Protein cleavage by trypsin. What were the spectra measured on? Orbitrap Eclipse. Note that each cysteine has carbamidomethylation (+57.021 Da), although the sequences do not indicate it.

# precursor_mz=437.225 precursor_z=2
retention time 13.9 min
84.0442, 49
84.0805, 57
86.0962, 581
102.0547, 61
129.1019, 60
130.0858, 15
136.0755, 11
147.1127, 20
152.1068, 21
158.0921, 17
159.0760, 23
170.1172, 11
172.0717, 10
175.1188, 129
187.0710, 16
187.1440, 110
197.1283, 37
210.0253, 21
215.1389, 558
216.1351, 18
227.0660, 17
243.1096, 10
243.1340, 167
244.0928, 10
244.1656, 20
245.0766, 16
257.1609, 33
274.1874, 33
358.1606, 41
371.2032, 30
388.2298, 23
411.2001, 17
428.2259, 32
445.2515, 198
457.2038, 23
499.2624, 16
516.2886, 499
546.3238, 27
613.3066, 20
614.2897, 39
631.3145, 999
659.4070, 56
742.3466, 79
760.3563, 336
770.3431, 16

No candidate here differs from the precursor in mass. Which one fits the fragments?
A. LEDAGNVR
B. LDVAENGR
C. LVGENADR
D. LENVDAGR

A, LEDAGNVR. Count of matched b and y ions: 9 for A, 2 for B, 2 for C and 4 for D.

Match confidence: 99%
Assignments: 175.12 -> y1, 274.19 -> y2, 388.23 -> y3, 445.25 -> y4, 516.29 -> y5, 631.31 -> y6, 760.36 -> y7, 243.13 -> b2, 358.16 -> b3, 158.09 -> y1-NH3, 257.16 -> y2-NH3, 371.20 -> y3-NH3, 499.26 -> y5-NH3, 613.31 -> y6-H2O, 614.29 -> y6-NH3, 742.35 -> y7-H2O, 215.14 -> a2, 159.08 -> internal DA-CO, 172.07 -> internal GN, 187.07 -> internal DA, 227.07 -> internal ED-H2O, 243.11 -> internal AGN, 244.09 -> internal DAG, 245.08 -> internal ED, 84.04 -> imm E-H2O, 86.10 -> imm L/I, 102.05 -> imm E